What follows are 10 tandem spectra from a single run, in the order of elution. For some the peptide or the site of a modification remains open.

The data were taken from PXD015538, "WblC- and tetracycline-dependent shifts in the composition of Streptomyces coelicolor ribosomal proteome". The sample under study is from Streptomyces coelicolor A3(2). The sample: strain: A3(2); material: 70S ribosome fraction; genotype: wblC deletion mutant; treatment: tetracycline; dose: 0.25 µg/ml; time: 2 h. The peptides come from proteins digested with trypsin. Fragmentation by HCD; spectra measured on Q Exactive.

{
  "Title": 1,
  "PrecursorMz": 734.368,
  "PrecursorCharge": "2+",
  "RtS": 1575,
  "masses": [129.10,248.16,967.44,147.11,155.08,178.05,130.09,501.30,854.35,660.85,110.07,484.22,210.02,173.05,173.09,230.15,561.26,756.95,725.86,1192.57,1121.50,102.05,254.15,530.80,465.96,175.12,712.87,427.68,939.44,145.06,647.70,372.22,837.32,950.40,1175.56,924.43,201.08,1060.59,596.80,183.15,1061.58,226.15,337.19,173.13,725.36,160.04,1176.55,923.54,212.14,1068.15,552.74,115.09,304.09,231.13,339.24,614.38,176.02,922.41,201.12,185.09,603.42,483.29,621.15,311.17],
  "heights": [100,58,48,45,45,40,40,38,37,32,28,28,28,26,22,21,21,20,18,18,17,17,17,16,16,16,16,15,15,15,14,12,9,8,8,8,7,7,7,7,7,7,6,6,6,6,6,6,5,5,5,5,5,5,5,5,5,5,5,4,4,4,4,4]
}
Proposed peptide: [Carbamyl]-EMAHRGELPGVTK (confidence 90%)
Elemental formula: C61H102N20O20S
Bond coverage: 8 of 12
Order taken from the database: A3-G6, P9-G10
Fragment matches: 129.10 is y1-H2O | 248.16 is y2 | 967.44 is b8 | 147.11 is y1 | 155.08 is internal PG | 130.09 is y1-NH3 | 501.30 is y5 | 854.35 is b7 | 110.07 is imm. H | 484.22 is b8++ | 173.05 is b1 | 230.15 is y2-H2O | 561.26 is b10++ | 725.86 is parent-NH3++ | 1121.50 is b10 | 102.05 is imm. E | 254.15 is internal PGV | 427.68 is b7++ | 939.44 is a8 | 145.06 is a1 | 372.22 is y7++ | 837.32 is b7-NH3 | 950.40 is b8-NH3 | 173.13 is internal VT-CO | 725.36 is parent-H2O++ | 552.74 is b10-NH3++ | 304.09 is b2 | 231.13 is y2-NH3 | 614.38 is y6 | 201.12 is internal VT | 483.29 is y5-H2O

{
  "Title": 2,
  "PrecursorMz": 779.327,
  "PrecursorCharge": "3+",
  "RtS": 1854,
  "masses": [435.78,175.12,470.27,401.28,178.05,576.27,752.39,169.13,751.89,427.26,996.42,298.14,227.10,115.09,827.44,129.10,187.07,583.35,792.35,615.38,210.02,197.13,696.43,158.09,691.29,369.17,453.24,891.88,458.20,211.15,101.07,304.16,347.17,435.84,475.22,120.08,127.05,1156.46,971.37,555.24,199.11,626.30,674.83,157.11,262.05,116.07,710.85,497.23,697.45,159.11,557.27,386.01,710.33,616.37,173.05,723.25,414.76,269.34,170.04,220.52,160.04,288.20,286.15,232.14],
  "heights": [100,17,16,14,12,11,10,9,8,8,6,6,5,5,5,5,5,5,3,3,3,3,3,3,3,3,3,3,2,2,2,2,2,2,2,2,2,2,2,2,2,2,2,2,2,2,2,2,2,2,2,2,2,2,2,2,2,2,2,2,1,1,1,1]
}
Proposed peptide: GDGEPVPEAAQQC[Carbamidomethyl]GFTDTGNER as its M+1 isotope (confidence 50%); GDGEPVPEAAQ[Deamidated]QC[Carbamidomethyl]GFTDTGNER (confidence 20%); GDGEPVPEAAQQ[Deamidated]C[Carbamidomethyl]GFTDTGNER (confidence 20%)
A deamidated peptide is hard to tell from a heavier isotope of the unmodified one.
Fragment matches (top candidate): 175.12 is y1 | 576.27 is y5 | 996.42 is y9 | 792.35 is y7 | 158.09 is y1-NH3 | 691.29 is y6 | 101.07 is imm. Q | 304.16 is y2 | 475.22 is y4 | 120.08 is imm. F | 1156.46 is y10 | 555.24 is b6 | 157.11 is y1-H2O | 173.05 is b2 | 286.15 is y2-H2O

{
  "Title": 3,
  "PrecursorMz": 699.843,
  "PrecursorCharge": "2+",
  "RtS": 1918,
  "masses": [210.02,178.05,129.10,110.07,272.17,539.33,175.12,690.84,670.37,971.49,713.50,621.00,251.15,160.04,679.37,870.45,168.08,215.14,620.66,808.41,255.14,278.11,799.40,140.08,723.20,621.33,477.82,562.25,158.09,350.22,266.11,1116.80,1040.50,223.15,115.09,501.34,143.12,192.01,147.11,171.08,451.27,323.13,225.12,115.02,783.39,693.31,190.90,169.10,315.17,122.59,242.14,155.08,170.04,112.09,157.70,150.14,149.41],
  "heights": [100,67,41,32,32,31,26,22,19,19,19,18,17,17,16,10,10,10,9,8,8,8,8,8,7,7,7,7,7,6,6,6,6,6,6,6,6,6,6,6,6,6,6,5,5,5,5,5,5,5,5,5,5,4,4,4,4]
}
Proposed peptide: QGPGSTAEMPAVPR as its M+1 isotope (confidence 99%)
Elemental formula: C58H96N18O20S
Bond coverage: 7 of 13
Order taken from the database: Q1-S5, P10-V12
Fragment matches: 272.17 is y2 | 539.33 is y5 | 175.12 is y1 | 670.37 is y6 | 971.49 is y9 | 870.45 is y8 | 168.08 is b2-H2O | 255.14 is a3 | 799.40 is y7 | 158.09 is a2 | 266.11 is b3-NH3 | 1040.50 is y10-H2O | 323.13 is b4-NH3 | 112.09 is imm. R-NH3

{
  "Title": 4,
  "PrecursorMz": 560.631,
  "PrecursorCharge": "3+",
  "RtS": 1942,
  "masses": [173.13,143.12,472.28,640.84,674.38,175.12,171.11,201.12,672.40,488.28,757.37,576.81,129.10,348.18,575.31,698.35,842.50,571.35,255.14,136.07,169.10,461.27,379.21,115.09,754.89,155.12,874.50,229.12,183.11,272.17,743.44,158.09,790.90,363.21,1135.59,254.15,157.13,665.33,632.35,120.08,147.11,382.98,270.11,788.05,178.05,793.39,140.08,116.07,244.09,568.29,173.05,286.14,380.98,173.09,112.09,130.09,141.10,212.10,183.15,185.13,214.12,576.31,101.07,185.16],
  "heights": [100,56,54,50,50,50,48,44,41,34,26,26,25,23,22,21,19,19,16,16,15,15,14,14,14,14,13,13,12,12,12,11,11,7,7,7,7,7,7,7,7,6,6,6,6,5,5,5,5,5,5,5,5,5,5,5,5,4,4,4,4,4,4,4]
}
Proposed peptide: VALDGAPAARPGDLAER as its M+1 isotope (confidence 90%)
Elemental formula: C71H119N23O24
Bond coverage: 7 of 16
Order taken from the database: V1-A2, G5-A6, P7-R10, P11-D13, L14-E16
Fragment matches: 143.12 is a2 | 640.84 is y13++ | 175.12 is y1 | 171.11 is b2 | 488.28 is y4 | 757.37 is y7 | 576.81 is y11++ | 698.35 is y14++ | 754.89 is y15++ | 158.09 is y1-NH3 | 1135.59 is y11-NH3 | 270.11 is internal PGD | 244.09 is internal DGA | 568.29 is y11-NH3++ | 286.14 is internal LDG | 112.09 is imm. R-NH3

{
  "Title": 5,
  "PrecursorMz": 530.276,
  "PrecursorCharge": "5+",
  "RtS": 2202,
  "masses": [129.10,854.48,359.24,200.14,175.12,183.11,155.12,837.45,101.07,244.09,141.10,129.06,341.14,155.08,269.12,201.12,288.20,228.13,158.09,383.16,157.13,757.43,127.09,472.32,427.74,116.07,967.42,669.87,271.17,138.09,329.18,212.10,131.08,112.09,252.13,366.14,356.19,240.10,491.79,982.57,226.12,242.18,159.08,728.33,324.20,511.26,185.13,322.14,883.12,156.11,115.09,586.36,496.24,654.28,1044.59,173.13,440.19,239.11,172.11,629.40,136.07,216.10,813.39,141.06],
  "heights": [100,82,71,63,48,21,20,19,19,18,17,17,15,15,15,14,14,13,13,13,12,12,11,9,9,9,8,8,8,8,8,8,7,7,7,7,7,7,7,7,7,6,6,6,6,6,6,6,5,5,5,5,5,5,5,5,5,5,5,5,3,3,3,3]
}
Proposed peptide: NLQQGDRVENGPGADIKPGNNLALR as its M+1 isotope (confidence 50%); NLQQGDRVEN[Deamidated]GPGADIKPGNNLALR (confidence 40%)
A deamidated peptide is hard to tell from a heavier isotope of the unmodified one.
Fragment matches (top candidate): 854.48 is y8 | 359.24 is y3 | 200.14 is a2 | 175.12 is y1 | 837.45 is y8-NH3 | 101.07 is imm. Q | 244.09 is internal EN | 129.06 is internal GA | 341.14 is internal PGAD | 155.08 is internal GP | 269.12 is internal NGP | 288.20 is y2 | 228.13 is b2 | 158.09 is y1-NH3 | 383.16 is internal PGNN | 157.13 is internal LA-CO | 757.43 is y7 | 127.09 is internal GP-CO | 472.32 is y4 | 427.74 is y8++ | 669.87 is y13++ | 271.17 is y2-NH3 | 212.10 is internal GPG | 112.09 is imm. R-NH3 | 356.19 is b3 | 491.79 is y9++ | 982.57 is y9 | 226.12 is internal PGA | 242.18 is internal IK | 185.13 is internal LA | 586.36 is y5 | 216.10 is internal EN-CO

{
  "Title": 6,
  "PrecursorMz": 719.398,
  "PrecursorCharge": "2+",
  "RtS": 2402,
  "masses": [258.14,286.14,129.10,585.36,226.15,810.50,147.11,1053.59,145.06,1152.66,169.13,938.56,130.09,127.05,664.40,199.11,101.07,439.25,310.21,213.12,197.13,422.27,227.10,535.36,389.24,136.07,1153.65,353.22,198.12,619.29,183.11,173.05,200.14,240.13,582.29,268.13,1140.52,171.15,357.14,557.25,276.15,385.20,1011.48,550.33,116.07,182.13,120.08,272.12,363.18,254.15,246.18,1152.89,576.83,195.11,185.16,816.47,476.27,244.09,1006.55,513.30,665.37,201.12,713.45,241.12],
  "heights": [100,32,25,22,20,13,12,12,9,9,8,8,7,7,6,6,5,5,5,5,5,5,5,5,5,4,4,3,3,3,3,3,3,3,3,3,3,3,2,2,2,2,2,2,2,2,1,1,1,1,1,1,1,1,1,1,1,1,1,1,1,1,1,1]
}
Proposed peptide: [Carbamidomethyl]-DLVDGAPKPVLEK (confidence 80%); D[Carbamidomethyl]LVDGAPKPVLEK (confidence 5%)
These differ only in where the modification sits.
Fragment matches (top candidate): 258.14 is a2 | 286.14 is b2 | 129.10 is y1-H2O | 585.36 is y5 | 226.15 is internal PK | 810.50 is y7 | 147.11 is y1 | 1053.59 is y10 | 145.06 is a1 | 1152.66 is y11 | 169.13 is internal PV-CO | 938.56 is y9 | 130.09 is y1-NH3 | 664.40 is internal PKPVLE | 439.25 is internal PVLE | 310.21 is internal PVL | 197.13 is internal PV | 422.27 is internal PKPV | 535.36 is internal PKPVL | 389.24 is y3 | 173.05 is b1 | 268.13 is b2-H2O | 557.25 is b5 | 276.15 is y2 | 385.20 is b3 | 272.12 is internal VDG | 576.83 is y11++ | 244.09 is internal DGA | 713.45 is y6

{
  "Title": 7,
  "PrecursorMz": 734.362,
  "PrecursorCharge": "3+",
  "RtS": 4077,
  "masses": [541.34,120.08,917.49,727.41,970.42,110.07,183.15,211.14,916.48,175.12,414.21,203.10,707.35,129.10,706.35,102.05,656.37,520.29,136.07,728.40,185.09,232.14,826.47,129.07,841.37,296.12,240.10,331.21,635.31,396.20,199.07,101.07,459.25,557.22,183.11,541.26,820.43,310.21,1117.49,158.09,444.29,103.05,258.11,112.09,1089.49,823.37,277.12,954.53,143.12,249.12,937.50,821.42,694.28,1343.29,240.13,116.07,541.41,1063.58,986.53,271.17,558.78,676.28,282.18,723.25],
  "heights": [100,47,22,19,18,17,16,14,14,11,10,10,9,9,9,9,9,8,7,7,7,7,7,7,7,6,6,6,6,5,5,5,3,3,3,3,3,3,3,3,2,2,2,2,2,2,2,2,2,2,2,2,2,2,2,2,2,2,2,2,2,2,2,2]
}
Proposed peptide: LYHPDTNEFEQVADPLVGR as its M+1 isotope (confidence 90%)
Elemental formula: C98H146N26O32
Bond coverage: 13 of 18
Order taken from the database: L1-H3, P4-N7
Fragment matches: 541.34 is y5 | 120.08 is imm. F | 727.41 is y7 | 970.42 is b8 | 110.07 is imm. H | 183.15 is internal PL-CO | 211.14 is internal PL | 175.12 is y1 | 414.21 is b3 | 102.05 is imm. E | 656.37 is y6 | 136.07 is imm. Y | 232.14 is y2 | 826.47 is y8 | 841.37 is b7 | 240.10 is internal EQ-H2O | 331.21 is y3 | 396.20 is b3-H2O | 101.07 is imm. Q | 557.22 is internal PDTNE | 310.21 is internal PLV | 1117.49 is b9 | 158.09 is y1-NH3 | 444.29 is y4 | 258.11 is internal EQ | 112.09 is imm. R-NH3 | 1089.49 is a9 | 823.37 is b7-H2O | 277.12 is internal EF | 954.53 is y9 | 249.12 is internal EF-CO | 937.50 is y9-NH3 | 271.17 is y5++

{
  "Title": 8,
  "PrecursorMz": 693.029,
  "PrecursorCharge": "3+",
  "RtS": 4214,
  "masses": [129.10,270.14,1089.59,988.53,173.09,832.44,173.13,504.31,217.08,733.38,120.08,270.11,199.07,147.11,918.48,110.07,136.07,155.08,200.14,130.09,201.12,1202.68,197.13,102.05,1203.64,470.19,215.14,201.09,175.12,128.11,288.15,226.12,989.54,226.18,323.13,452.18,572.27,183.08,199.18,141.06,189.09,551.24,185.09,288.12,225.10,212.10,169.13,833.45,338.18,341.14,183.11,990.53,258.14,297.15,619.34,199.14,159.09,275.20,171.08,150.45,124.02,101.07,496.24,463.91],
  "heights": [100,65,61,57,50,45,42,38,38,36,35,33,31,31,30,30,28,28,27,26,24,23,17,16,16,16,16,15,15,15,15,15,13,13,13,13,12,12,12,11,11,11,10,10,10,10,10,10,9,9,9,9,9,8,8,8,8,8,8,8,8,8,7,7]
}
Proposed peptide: EAADTVTSVLTGVVNDGTAKK as its M+1 isotope (confidence 99%)
Elemental formula: C87H150N24O34
Bond coverage: 10 of 20
Order taken from the database: E1-A2, A3-V9, G12-V13, G17-A19
Fragment matches: 129.10 is y1-H2O | 270.14 is internal VTS-H2O | 1089.59 is y11 | 988.53 is y10 | 173.09 is a2 | 832.44 is y8 | 504.31 is y5 | 733.38 is y7 | 270.11 is internal ADT-H2O | 147.11 is y1 | 130.09 is y1-NH3 | 1202.68 is y12 | 102.05 is a1 | 470.19 is b5-H2O | 201.09 is b2 | 288.15 is internal VTS | 183.08 is b2-H2O | 288.12 is internal ADT | 258.14 is internal TGV | 619.34 is y6 | 275.20 is y2

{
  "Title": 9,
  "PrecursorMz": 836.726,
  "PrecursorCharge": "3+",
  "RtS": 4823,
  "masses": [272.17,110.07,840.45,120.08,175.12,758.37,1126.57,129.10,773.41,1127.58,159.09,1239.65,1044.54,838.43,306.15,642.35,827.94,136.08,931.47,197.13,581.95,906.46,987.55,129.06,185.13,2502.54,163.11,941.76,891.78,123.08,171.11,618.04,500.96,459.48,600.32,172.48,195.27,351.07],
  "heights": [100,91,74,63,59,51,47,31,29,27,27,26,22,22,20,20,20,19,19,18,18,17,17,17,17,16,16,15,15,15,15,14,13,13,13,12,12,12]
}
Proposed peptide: GADDTWWMPAHLGGTAPTPEQLR as its M+1 isotope (confidence 90%)
Elemental formula: C111H163N31O34S
Bond coverage: 8 of 22
Order taken from the database: G1-A2, D3-W6, M8-H11, G13-A16, P17-T18, P19-L22
Fragment matches: 110.07 is imm. H | 840.45 is y7 | 175.12 is y1 | 1126.57 is y11 | 159.09 is imm. W | 1239.65 is y12 | 838.43 is y16++ | 306.15 is internal PAH | 642.35 is y5 | 931.47 is y17++ | 129.06 is b2

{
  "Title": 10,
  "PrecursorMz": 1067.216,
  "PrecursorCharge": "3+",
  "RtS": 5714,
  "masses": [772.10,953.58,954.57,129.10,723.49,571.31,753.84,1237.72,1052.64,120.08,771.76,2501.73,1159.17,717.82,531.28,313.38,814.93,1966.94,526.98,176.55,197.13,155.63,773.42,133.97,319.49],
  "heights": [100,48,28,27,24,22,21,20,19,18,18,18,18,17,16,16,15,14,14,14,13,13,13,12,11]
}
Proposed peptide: RAASSGMSPDQFAQAVVEQGQVPLLVGEVAR as its M+2 isotope (confidence 60%)
Fragment matches: 953.58 is y9 | 1237.72 is y12 | 1052.64 is y10 | 120.08 is imm. F | 717.82 is b14++ | 531.28 is y5